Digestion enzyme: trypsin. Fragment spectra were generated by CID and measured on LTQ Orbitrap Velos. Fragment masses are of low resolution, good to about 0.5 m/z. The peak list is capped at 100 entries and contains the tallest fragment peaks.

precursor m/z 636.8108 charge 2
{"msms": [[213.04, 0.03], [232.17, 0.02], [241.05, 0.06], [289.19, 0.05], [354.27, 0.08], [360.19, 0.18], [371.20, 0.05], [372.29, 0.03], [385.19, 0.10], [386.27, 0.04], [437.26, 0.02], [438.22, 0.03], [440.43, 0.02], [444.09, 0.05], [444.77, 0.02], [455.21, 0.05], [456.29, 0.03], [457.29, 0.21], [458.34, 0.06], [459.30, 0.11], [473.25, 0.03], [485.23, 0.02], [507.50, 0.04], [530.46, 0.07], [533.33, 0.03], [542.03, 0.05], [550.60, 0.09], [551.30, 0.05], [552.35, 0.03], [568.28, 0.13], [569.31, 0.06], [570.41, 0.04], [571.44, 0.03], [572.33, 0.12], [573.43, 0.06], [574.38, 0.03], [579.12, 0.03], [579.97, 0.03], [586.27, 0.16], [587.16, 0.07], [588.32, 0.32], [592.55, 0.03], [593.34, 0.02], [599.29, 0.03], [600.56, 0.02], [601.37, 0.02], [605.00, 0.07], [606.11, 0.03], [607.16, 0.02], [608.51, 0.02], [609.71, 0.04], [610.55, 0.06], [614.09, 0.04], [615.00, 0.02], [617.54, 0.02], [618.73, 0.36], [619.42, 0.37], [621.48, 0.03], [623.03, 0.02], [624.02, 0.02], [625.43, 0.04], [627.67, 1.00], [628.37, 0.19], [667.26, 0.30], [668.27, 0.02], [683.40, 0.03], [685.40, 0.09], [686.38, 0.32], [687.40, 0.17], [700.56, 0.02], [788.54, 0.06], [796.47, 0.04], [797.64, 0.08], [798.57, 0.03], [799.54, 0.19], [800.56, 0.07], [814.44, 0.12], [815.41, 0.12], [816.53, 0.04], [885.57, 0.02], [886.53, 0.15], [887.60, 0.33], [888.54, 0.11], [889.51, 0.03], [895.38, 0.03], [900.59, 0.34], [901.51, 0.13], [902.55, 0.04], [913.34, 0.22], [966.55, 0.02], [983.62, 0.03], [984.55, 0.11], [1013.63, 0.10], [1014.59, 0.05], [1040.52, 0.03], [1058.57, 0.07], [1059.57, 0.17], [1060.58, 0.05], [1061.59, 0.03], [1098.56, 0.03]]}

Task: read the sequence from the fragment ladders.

The precursor sits at m/z 636.8108 with charge 2+, so the neutral mass is 1271.607 Da.

The y series goes from the C-terminus, and its starting value is water plus a proton (19.018):
y2 289.19: +270.17 = possibly N + R
y3 360.19: +71.00 = A
y4 459.30: +99.11 = V
y5 588.32: +129.02 = E
y6 687.40: +99.08 = V
y7 788.54: +101.14 = T
Whole peptide (MH+) minus the last y ion: 484.07 = unidentified residues

b series read N-terminus first; origin at a proton (1.007):
b2 213.04: +212.03 = possibly D + P, or L/I + V
b4 371.20: +158.16 = possibly A + S, or G + T
b5 485.23: +114.03 = N
b6 586.27: +101.04 = T
b7 685.40: +99.13 = V
b8 814.44: +129.04 = E
b9 913.34: +98.90 = V
b10 984.55: +71.21 = A
b11 1098.56: +114.01 = N
From the end of the b ladder to the whole peptide (MH+, less water): 156.04 = R

So far the sequence reads [gap 212.03][gap 158.16]NTVEVANR, with masses in place of the unread parts.

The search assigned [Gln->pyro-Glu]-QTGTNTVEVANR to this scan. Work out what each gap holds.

The gap of 212.03 is [Gln->pyro-Glu]-QT, calculated 212.080.
The gap of 158.16 is GT, calculated 158.069.
Total: 1271.611 Da calculated, 1271.607 Da from the precursor.

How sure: confident, 99%
Annotation:
b2: 213.04
y2: 289.19
b4-NH3: 354.27
y3: 360.19
b4: 371.20
a5: 457.29
y4: 459.30
b5: 485.23
b6-H2O: 568.28
y11-H2O^2: 572.33
b6: 586.27
b6+i: 587.16
y5: 588.32
parent-H2O^2: 627.67
b7-H2O: 667.26
b7: 685.40
y6: 687.40
y7: 788.54
b8: 814.44
b9-H2O: 895.38
b9: 913.34
b10-H2O: 966.55
b10: 984.55
b11: 1098.56